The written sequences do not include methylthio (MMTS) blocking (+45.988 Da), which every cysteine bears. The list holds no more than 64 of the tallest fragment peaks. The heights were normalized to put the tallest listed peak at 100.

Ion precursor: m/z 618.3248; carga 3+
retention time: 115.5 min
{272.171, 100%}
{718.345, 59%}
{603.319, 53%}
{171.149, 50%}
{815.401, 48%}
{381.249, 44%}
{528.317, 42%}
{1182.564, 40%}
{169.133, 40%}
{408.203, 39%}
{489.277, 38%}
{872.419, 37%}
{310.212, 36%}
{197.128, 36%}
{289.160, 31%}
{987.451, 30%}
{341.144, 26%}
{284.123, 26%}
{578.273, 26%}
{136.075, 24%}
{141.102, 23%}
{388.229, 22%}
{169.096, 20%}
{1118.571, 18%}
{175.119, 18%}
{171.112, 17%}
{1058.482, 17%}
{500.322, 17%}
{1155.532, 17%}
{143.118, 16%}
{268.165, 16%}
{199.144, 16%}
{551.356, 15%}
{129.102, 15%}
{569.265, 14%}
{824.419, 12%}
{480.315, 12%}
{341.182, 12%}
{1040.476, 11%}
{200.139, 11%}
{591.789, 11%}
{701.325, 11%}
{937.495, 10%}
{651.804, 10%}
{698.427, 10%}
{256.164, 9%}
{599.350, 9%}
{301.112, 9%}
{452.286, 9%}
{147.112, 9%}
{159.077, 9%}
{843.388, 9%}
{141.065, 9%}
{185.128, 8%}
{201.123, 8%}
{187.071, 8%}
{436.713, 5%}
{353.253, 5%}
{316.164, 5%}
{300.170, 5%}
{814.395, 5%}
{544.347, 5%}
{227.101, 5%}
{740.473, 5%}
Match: VAPVLAFPADGPN[+0.9840]NTVGGR
Estimated confidence: 95%
Molecular formula: C82H129N23O26
Calculated mass: 1851.9479 Da
Precursor error: +2.5 ppm
Intensity explained: 68%
Bond coverage: 15 of 18
From protein: Uncharacterized protein YHR097C (YHR097C, P38809)
Protein positions: 165-183
Precursor neutral mass: 1851.953 Da
Interpreted peaks:
mz,ion
141.102,internal-AP-CO
143.118,a2
159.077,internal-AD-CO
169.096,internal-AP
169.133,internal-PV-CO
171.112,b2
175.119,y1
185.128,internal-LA
187.071,internal-AD
197.128,internal-PV
201.123,internal-TV
268.165,b3
284.123,internal-PAD
289.160,y3
310.212,internal-PVL
316.164,internal-AFP
341.144,internal-PADG
381.249,internal-APVL
388.229,y4
408.203,y8++
436.713,y9++
480.315,b5
489.277,y5
528.317,internal-PVLAF
551.356,b6
569.265,y12-H2O++
578.273,y12++
603.319,y6
651.804,y13++
698.427,b7
701.325,y7-NH3
718.345,y7
815.401,y8
872.419,y9
987.451,y10
1040.476,y11-H2O
1058.482,y11
1155.532,y12

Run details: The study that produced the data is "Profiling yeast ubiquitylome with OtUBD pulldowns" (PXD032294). The sample was sourced from Saccharomyces cerevisiae. Sample conditions: material: whole cell lysate, affinity pulldown eluate; medium: YPD; time: mid-exponential phase. The proteins had been digested by trypsin. Spectrometer: Q Exactive.